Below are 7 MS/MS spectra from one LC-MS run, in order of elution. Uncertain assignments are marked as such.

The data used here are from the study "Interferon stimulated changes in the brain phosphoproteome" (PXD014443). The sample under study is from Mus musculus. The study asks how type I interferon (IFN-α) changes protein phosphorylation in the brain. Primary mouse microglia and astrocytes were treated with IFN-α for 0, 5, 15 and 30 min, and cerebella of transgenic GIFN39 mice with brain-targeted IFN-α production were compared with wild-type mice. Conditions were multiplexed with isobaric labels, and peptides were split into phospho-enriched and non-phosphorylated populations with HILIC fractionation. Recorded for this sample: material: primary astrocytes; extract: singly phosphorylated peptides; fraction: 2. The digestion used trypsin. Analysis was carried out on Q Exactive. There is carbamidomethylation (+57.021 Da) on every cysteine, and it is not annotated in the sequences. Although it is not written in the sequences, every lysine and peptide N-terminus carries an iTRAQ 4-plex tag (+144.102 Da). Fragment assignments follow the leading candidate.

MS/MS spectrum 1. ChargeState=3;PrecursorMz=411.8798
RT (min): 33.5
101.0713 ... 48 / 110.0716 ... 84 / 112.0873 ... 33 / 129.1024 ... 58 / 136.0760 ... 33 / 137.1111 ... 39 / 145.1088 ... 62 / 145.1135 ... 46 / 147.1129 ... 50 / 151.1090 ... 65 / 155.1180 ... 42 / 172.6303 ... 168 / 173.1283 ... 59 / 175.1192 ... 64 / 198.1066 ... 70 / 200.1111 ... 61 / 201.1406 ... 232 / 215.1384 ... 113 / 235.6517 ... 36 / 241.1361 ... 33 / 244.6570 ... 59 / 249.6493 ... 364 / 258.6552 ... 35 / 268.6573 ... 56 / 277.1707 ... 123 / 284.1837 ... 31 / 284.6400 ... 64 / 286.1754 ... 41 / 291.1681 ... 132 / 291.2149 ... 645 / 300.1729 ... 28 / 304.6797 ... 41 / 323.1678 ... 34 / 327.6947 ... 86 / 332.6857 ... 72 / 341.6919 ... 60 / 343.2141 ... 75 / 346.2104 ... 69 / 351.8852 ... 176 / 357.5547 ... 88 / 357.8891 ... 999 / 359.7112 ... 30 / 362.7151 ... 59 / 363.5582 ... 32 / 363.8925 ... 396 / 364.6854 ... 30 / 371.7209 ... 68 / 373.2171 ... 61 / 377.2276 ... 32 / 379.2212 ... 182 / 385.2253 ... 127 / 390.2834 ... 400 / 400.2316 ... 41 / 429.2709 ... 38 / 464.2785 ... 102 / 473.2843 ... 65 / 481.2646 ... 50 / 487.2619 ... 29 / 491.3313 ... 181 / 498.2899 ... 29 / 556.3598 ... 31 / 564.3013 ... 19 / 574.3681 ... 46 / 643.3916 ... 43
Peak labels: 291.2149 (y1); 390.2834 (y2); 491.3313 (y3); 151.1090 (b1++); 429.2709 (b2); 215.1384 (b2++); 574.3681 (y4-CH4SO); 498.2899 (b3-H3PO4); 249.6493 (b3-H3PO4++); 323.1678 (b4-H3PO4++); 379.2212 (parent-H3PO4+++); 101.0713 (Imm-Q); 112.0873 (Imm-R-NH3); 145.1088 (tag ion)
Peptide: RQS(ph)M(ox)TVK
Probability correct: 95%
Could also be: none
From protein: Breakpoint cluster region protein (Bcr, Q6PAJ1)

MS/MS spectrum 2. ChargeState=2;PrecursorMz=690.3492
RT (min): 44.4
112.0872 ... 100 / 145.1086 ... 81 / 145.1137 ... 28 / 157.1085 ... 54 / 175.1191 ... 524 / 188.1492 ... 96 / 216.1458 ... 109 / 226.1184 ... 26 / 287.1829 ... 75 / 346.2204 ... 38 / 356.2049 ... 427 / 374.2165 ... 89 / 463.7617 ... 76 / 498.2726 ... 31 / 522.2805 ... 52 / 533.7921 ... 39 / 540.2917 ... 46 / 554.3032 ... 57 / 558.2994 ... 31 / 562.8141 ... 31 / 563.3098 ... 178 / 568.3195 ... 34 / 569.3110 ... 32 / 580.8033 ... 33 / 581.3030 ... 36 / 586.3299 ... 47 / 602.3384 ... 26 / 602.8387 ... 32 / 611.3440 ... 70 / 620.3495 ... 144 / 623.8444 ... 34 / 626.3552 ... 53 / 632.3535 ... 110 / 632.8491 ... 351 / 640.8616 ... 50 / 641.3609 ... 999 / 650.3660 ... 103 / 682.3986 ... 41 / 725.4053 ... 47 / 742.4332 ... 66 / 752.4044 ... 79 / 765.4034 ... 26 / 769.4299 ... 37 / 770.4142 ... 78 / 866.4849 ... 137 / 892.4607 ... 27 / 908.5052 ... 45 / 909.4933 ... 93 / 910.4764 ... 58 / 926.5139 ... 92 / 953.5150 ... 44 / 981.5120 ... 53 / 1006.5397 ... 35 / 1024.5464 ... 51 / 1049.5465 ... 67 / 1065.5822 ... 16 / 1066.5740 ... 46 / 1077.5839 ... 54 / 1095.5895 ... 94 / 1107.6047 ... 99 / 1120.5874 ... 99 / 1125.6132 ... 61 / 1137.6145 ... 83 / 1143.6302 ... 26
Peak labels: 175.1191 (y1); 742.4332 (y6); 926.5139 (y8); 463.7617 (y8++); 216.1458 (b1); 287.1829 (b2); 157.1085 (y1-H2O); 725.4053 (y6-NH3); 908.5052 (y8-H2O); 909.4933 (y8-NH3); 498.2726 (y9-H3PO4++); 1066.5740 (y10-H3PO4); 533.7921 (y10-H3PO4++); 356.2049 (b3-H3PO4); 540.2917 (b5-H3PO4); 765.4034 (b7-H3PO4); 1107.6047 (b10-H3PO4); 554.3032 (b10-H3PO4++); 188.1492 (a1); 641.3609 (parent-H3PO4++); 226.1184 (int PQ); 568.3195 (int PQSVR); 112.0872 (Imm-R-NH3); 145.1086 (tag ion)
Peptide: AAS(ph)PSPQSVRR
Probability correct: 99%
Could also be: none
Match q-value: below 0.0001 | From protein: Serine/arginine repetitive matrix protein 1 (Srrm1, Q52KI8)

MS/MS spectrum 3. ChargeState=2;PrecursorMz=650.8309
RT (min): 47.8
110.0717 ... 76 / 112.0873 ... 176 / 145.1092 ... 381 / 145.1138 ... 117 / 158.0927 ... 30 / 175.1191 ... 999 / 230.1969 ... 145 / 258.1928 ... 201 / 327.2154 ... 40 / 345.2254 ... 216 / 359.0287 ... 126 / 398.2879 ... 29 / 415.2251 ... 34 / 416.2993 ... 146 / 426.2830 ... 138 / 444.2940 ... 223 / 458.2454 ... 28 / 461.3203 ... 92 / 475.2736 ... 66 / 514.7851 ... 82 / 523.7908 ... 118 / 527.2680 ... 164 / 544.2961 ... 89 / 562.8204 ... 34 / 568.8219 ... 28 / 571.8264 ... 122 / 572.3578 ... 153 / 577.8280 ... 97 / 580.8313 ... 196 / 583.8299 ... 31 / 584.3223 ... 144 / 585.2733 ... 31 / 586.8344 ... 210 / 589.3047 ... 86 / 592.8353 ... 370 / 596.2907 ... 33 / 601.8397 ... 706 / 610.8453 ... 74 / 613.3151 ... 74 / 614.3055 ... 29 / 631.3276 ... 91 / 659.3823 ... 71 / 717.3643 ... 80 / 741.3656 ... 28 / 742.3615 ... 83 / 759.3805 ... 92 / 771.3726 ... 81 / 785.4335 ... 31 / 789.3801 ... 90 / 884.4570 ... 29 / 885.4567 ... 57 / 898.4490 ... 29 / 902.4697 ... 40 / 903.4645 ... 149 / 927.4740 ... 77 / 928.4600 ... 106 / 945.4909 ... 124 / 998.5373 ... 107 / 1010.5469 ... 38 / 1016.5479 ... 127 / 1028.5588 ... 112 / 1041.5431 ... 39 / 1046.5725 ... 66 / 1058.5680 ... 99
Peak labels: 175.1191 (y1); 475.2736 (y4); 258.1928 (b1); 345.2254 (b2); 444.2940 (b3); 572.3578 (b4); 659.3823 (b5); 158.0927 (y1-NH3); 458.2454 (y4-NH3); 544.2961 (y5-H3PO4); 631.3276 (y6-H3PO4); 759.3805 (y7-H3PO4); 945.4909 (y9-H3PO4); 327.2154 (b2-H2O); 426.2830 (b3-H2O); 785.4335 (b7-H3PO4); 1028.5588 (b9-H3PO4); 514.7851 (b9-H3PO4++); 230.1969 (a1); 416.2993 (a3); 601.8397 (parent-H3PO4++); 112.0873 (Imm-R-NH3); 145.1092 (tag ion)
Peptide: LSVQSS(ph)GSRR
Probability correct: 95%
Could also be: none
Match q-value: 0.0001 | From protein: Exocyst complex component 1 (Exoc1, Q8R3S6)

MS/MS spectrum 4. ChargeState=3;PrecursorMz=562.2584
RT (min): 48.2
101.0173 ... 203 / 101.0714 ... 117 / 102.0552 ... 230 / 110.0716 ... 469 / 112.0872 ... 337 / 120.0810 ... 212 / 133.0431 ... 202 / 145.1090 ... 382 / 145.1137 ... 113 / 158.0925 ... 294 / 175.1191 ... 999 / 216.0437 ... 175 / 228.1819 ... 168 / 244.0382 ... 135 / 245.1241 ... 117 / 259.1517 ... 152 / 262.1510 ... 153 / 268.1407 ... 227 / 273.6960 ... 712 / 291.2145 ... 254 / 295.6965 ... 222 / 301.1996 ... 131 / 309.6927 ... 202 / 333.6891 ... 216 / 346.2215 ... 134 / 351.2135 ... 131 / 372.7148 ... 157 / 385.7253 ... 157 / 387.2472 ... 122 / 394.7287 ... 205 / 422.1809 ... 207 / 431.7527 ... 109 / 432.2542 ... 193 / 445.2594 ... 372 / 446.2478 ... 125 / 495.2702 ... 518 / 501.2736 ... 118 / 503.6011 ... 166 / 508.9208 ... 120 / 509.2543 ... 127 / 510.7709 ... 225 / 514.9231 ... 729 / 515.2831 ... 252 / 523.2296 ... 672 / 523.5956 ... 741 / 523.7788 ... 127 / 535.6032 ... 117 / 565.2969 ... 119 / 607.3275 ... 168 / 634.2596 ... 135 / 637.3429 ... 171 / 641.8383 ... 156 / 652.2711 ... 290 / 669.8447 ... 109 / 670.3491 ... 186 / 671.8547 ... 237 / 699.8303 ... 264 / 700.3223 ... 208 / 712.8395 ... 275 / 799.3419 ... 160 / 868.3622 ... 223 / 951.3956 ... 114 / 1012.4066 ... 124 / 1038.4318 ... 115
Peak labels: 175.1191 (y1); 262.1510 (y2); 422.1809 (y3); 523.2296 (y4); 652.2711 (y5); 799.3419 (y6); 259.1517 (b1); 309.6927 (b3++); 158.0925 (y1-NH3); 245.1241 (y2-NH3); 634.2596 (y5-H2O); 868.3622 (y7-H3PO4); 351.2135 (b4-H2O++); 394.7287 (b5-H3PO4++); 102.0552 (Imm-E); 112.0872 (Imm-R-NH3); 120.0810 (Imm-F); 133.0431 (Imm-C(cam)); 145.1090 (tag ion)
Peptide: NKSTS(ph)FETCSR
Probability correct: 60%
Could also be: NKST(ph)SFETCSR - 35%; NKS(ph)TSFETCSR - 5%

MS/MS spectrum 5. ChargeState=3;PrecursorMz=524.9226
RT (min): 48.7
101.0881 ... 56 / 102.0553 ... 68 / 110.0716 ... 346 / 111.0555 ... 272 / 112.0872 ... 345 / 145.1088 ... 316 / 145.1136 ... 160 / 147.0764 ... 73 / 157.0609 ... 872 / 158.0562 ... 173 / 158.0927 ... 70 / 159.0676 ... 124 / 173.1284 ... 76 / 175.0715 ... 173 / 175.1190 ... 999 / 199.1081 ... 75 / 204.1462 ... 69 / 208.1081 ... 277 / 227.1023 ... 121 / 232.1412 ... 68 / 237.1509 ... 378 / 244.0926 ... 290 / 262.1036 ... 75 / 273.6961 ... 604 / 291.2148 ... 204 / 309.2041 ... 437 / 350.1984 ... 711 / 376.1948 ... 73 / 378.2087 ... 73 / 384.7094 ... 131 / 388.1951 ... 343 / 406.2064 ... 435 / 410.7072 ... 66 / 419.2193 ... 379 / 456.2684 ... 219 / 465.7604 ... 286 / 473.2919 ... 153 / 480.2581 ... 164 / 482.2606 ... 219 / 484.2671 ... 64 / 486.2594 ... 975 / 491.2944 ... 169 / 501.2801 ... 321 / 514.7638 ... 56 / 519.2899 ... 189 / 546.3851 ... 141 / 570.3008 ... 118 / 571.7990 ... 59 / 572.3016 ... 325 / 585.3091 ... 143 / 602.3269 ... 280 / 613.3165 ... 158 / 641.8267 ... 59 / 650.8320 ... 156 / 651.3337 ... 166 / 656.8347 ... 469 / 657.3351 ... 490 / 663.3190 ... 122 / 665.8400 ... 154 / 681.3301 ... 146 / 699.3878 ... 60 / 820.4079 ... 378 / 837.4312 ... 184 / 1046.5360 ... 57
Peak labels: 175.1190 (y1); 473.2919 (y4); 237.1509 (y4++); 699.3878 (y6); 350.1984 (y6++); 232.1412 (b1); 406.2064 (b3); 519.2899 (b4); 158.0927 (y1-NH3); 456.2684 (y4-NH3); 585.3091 (y5-NH3); 384.7094 (y7-H3PO4++); 388.1951 (b3-H2O); 501.2801 (b4-H2O); 650.8320 (b12-H3PO4++); 204.1462 (a1); 378.2087 (a3); 491.2944 (a4); 102.0553 (Imm-E); 112.0872 (Imm-R-NH3); 145.1088 (tag ion); 651.3337 (b12-H3PO4++ iso1)
Peptide: SSSLTSS(ph)PEAARR
Probability correct: 95%
Could also be: none

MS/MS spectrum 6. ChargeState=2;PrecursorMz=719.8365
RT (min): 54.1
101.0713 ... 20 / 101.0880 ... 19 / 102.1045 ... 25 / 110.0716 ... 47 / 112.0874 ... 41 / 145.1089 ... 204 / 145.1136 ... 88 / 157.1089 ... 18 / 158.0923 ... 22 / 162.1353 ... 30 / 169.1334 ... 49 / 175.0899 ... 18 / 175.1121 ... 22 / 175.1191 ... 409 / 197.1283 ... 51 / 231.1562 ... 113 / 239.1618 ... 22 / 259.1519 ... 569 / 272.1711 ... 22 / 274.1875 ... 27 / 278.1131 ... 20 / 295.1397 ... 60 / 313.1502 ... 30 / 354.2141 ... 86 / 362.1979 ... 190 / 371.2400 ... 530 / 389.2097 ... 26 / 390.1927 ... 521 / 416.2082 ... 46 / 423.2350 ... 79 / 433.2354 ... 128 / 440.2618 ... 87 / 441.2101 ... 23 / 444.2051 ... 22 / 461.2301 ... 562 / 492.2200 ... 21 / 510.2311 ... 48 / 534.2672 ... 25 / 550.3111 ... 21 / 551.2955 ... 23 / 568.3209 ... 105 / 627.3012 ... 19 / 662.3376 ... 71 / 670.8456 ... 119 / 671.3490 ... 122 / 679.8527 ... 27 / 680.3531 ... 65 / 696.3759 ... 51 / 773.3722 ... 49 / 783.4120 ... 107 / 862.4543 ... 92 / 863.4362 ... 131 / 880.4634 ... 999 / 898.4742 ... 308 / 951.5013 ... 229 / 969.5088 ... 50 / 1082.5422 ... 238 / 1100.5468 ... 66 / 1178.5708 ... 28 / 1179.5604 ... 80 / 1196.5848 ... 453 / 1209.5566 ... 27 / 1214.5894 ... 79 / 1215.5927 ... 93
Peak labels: 175.1191 (y1); 274.1875 (y2); 371.2400 (y3); 259.1519 (b1); 390.1927 (b2); 461.2301 (b3); 773.3722 (b6); 157.1089 (y1-H2O); 158.0923 (y1-NH3); 354.2141 (y3-NH3); 440.2618 (y4-H3PO4); 568.3209 (y5-H3PO4); 696.3759 (y6-H3PO4); 783.4120 (y7-H3PO4); 880.4634 (y8-H3PO4); 951.5013 (y9-H3PO4); 1082.5422 (y10-H3PO4); 444.2051 (b3-NH3); 627.3012 (b5-H2O); 231.1562 (a1); 362.1979 (a2); 433.2354 (a3); 670.8456 (parent-H3PO4++); 169.1334 (int PV-CO); 197.1283 (int PV); 295.1397 (int PSQ-H2O); 313.1502 (int PSQ); 441.2101 (int PSQQ); 101.0713 (Imm-Q); 112.0874 (Imm-R-NH3); 145.1089 (tag ion); 671.3490 (parent-H3PO4++ iso1)
Peptide: NMAPSQQS(ph)PVR
Probability correct: 99%
Could also be: none
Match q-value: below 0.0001 | From protein: Abl interactor 2 (Abi2, P62484)

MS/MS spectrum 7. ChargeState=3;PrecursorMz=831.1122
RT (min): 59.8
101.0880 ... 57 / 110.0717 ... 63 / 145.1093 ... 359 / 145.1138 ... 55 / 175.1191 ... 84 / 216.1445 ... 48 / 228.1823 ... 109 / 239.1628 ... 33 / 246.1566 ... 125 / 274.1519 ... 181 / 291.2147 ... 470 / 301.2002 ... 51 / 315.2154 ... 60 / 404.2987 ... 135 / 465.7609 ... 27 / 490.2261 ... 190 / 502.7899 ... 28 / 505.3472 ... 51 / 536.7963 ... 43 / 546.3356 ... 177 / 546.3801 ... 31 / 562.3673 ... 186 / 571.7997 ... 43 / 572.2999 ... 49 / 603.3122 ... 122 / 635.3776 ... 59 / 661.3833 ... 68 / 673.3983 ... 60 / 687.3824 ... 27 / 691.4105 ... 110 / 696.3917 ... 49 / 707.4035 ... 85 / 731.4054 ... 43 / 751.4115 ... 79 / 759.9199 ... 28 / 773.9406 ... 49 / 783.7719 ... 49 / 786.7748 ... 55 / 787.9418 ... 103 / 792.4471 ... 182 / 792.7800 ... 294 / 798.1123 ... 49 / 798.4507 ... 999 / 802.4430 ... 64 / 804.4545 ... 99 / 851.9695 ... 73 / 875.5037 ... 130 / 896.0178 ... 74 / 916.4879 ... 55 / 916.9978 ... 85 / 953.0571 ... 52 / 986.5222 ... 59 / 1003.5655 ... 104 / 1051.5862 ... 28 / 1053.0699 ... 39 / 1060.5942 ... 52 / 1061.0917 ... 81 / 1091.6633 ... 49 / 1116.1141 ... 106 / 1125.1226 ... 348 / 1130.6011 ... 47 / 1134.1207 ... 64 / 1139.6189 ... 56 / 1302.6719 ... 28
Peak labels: 291.2147 (y1); 404.2987 (y2); 505.3472 (y3); 562.3673 (y4); 691.4105 (y5); 1091.6633 (y7); 546.3356 (y7++); 661.3833 (y9++); 274.1519 (b1); 490.2261 (b3); 603.3122 (b4); 875.5037 (b5); 1003.5655 (b6); 673.3983 (y5-H2O); 802.4430 (y6-NH3); 759.9199 (y11-H3PO4++); 896.0178 (y12-H3PO4++); 1060.5942 (y15-H3PO4++); 536.7963 (b7-H3PO4++); 1302.6719 (b9-H3PO4); 787.9418 (b10-H3PO4++); 851.9695 (b11-H3PO4++); 916.4879 (b12-H3PO4++); 246.1566 (a1); 798.4507 (parent-H3PO4+++); 145.1093 (tag ion); 916.9978 (b12-H3PO4++ iso1); 1061.0917 (y15-H3PO4++ iso1)
Peptide: ESELKQS(ph)TEKQEGTLK
Probability correct: 99%
Could also be: none
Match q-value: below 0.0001 | From protein: A-kinase anchor protein 12 (Akap12, Q9WTQ5)